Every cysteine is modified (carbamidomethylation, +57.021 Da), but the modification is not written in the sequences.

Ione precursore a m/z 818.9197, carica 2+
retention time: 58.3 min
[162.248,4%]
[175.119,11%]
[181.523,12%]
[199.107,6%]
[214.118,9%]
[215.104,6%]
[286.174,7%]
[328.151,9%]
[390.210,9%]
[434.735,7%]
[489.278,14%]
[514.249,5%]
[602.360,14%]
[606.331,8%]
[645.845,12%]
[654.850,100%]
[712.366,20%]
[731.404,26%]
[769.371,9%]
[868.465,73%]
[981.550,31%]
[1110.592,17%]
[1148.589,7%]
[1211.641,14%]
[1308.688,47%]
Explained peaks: 175.119 [y1] | 199.107 [int. PT] | 214.118 [b3] | 215.104 [int. VD] | 328.151 [int. PTE] | 390.210 [y3] | 434.735 [y7 2+] | 489.278 [y4] | 602.360 [y5] | 606.331 [y10 2+] | 645.845 [y11-H2O 2+] | 654.850 [y11 2+] | 712.366 [y12 2+] | 731.404 [y6] | 769.371 [b8] | 868.465 [y7] | 981.550 [y8] | 1110.592 [y9] | 1211.641 [y10] | 1308.688 [y11]
Candidate sequences: {"GGVDPTEIHEIVQSR": "99%"}
Theoretical neutral mass: 1635.8216 Da
Precursor error: +2.0 ppm
Matched intensity: 93%
Bond coverage: 11 of 14
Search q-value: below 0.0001
Source protein: Rhoptry neck protein RON5 (RON5, S8ERS3)
Location: 159-173
Taxon: Toxoplasma gondii

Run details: The sample was sourced from Toxoplasma gondii ME49. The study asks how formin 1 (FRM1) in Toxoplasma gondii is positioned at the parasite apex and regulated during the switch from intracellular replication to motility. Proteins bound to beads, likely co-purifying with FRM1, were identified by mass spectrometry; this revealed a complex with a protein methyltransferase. Sample conditions: strain: ME49; extract: in-gel tryptic digest. Digestion enzyme: trypsin. For these measurements the instrument was Orbitrap Eclipse.